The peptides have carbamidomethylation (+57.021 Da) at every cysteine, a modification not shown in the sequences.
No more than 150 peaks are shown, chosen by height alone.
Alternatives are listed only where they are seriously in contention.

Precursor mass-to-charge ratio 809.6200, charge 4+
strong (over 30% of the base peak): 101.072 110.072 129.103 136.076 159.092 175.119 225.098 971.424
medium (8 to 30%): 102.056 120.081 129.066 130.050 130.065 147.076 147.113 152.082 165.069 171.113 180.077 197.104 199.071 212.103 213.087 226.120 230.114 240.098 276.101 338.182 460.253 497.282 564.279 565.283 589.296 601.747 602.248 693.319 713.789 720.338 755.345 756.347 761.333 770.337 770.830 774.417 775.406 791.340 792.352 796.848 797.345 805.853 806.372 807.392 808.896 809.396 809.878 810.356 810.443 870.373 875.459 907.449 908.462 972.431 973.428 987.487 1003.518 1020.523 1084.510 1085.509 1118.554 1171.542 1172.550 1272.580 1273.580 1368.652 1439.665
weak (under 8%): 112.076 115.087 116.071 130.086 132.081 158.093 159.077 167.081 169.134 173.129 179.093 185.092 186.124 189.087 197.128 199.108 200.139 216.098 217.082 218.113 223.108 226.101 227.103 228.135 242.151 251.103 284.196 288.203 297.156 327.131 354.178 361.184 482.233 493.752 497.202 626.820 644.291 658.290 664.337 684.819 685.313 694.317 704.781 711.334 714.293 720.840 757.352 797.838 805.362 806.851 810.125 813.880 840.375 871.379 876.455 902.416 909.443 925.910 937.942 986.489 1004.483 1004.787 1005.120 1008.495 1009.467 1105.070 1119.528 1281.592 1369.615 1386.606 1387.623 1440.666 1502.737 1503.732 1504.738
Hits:
* HSPESSRGQCGENLAWASYDQTGKEVADR (confidence 99%)
Elemental formula: C133H203N43O50S | Precursor mass error: +3.8 ppm | Matched intensity: 47% | Species: Homo sapiens | Measured neutral mass: 3234.451 Da | Residues the ladder does not order: H1-S2, P3-N13, A27-D28
Peak labels: 110.072 = immonium H | 225.098 = b(2) | 136.076 = immonium Y | 175.119 = y(1) | 159.092 = immonium W | 101.072 = immonium Q | 805.853 = b(15) 2+ | 197.104 = a(2) | 875.459 = y(8) | 797.345 = b(15)-NH3 2+ | 212.103 = int(QT-H2O) | 774.417 = y(7) | 199.071 = int(ES-H2O) | 1003.518 = y(9) | 589.296 = y(5) | 796.848 = b(15)-H2O 2+ | 1368.652 = y(12) | 460.253 = y(4) | 770.337 = b(14) 2+ | 1118.554 = y(10) | 713.789 = b(13) 2+ | 720.338 = y(13) 2+ | 102.056 = immonium E | 1439.665 = y(13) | 761.333 = b(14)-H2O 2+ | 230.114 = int(QT) | 171.113 = int(VA) | 987.487 = y(9)-NH3 isotope | 189.087 = int(ES-CO) | 227.103 = int(PE) | 361.184 = y(3) | 986.489 = y(9)-NH3 | 711.334 = y(13)-H2O 2+ | 185.092 = int(SP) | 217.082 = int(ES) | 876.455 = y(8) isotope | 199.108 = int(PE-CO) | 186.124 = int(GK) | 1440.666 = y(13) isotope | 493.752 = y(9)-NH3 2+ | 714.293 = b(13) 2+ isotope | 720.840 = y(13) 2+ isotope | 226.101 = b(2) isotope | 805.362 = prec-NH3 4+ | 684.819 = y(12) 2+ | 228.135 = int(NL) | 251.103 = int(SY) | 158.093 = y(1)-NH3 | 159.077 = int(AS) | 925.910 = b(17)-NH3 2+ | 200.139 = int(NL-CO) | 223.108 = int(SY-CO) | 167.081 = int(SP-H2O) | 704.781 = b(13)-H2O 2+ | 1281.592 = y(11) | 840.375 = b(23) 3+

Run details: This one is from Homo sapiens. Sample conditions: material: peripheral blood mononuclear cells; treatment: untreated control; extract: nuclear proteins; method: Q Exactive LC-MS/MS. enzyme=trypsin. The fragments were produced by HCD.